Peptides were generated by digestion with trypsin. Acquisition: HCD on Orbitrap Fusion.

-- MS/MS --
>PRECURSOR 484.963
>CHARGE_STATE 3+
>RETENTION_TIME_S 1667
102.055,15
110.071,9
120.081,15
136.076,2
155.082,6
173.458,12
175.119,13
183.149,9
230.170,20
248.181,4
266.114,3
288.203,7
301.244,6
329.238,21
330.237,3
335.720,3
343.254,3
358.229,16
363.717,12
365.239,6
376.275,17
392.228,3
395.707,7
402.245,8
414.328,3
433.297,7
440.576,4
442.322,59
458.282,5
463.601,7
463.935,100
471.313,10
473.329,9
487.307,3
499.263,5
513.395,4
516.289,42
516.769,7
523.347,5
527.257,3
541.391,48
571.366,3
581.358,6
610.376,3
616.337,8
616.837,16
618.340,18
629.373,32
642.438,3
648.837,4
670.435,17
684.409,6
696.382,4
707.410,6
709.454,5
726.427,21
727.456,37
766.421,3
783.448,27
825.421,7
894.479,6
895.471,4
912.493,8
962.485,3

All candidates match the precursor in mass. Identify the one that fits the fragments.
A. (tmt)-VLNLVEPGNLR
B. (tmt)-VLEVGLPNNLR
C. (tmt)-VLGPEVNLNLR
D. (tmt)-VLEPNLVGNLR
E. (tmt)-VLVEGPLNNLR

(tmt)-VLVEGPLNNLR, labeled E. Matched b and y ions: 5 for A, 13 for B, 6 for C, 6 for D and 15 for E.

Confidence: almost certain, 99%
Peak assignments:
- 442.322: b2
- 541.391: b3
- 516.289: y4
- 727.456: b5
- 629.373: y5
- 783.448: y7
- 726.427: y6
- 329.238: b1
- 230.170: intact tag
- 670.435: b4
- 102.055: imm E
- 175.119: y1
- 363.717: y6 2+
- 402.245: y3
- 912.493: y8
- 288.203: y2
- 301.244: a1
- 894.479: y8-H2O
- 155.082: int. GP
- 499.263: y4-NH3
- 513.395: a3
- 895.471: y8-NH3
- 642.438: a4
- 766.421: y7-NH3
- 414.328: a2
- 392.228: y7 2+